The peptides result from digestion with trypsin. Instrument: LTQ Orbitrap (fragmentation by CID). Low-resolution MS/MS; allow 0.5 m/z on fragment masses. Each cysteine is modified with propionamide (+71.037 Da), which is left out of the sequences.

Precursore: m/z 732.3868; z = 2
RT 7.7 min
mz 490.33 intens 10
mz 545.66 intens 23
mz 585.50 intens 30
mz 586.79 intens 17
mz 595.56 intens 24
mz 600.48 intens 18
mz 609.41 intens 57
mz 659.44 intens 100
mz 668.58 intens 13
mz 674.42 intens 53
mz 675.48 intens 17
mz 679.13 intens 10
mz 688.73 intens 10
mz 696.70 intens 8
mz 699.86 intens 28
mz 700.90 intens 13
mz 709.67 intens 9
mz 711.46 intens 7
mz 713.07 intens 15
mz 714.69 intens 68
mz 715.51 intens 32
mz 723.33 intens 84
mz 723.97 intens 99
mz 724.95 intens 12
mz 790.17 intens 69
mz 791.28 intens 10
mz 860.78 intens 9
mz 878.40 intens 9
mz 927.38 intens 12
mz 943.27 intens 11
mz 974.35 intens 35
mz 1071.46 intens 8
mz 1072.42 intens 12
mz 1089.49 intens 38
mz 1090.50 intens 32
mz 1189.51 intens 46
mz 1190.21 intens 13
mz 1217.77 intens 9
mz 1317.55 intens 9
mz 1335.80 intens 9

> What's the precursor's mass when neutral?
1462.759 Da, where the mass equals 2 times (m/z − 1.00728).

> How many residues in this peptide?
12 residues in total.

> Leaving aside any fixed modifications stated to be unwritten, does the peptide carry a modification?
Nope.

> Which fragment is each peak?
y5 (674.42); y8 +NAD (974.35); y9 +D (1089.49); y10 +K (1217.77); y10^2 (609.41); b4 (490.33); b7 +NAD (790.17); b8 +H (927.38); b10 +YV (1189.51); b11 +K (1317.55); y9-H2O (1071.46); y10-H2O^2 (600.48); y9^2 or b9^2 (545.66); b9-H2O or y9-NH3 (1072.42); precursor-H2O^2 (723.33); y5 iso1 (675.48); b7 iso1 (791.28)

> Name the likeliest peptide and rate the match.
1. FVKDNADHYVKK, probability 99%

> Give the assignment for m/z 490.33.
m/z: 490.33 | Ion: b4 | Description: the first 4 residues (FVKD), charge 1+

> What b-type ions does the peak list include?
b4, b7, b8, b10 and b11.

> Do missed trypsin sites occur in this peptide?
2: after K3 and K11.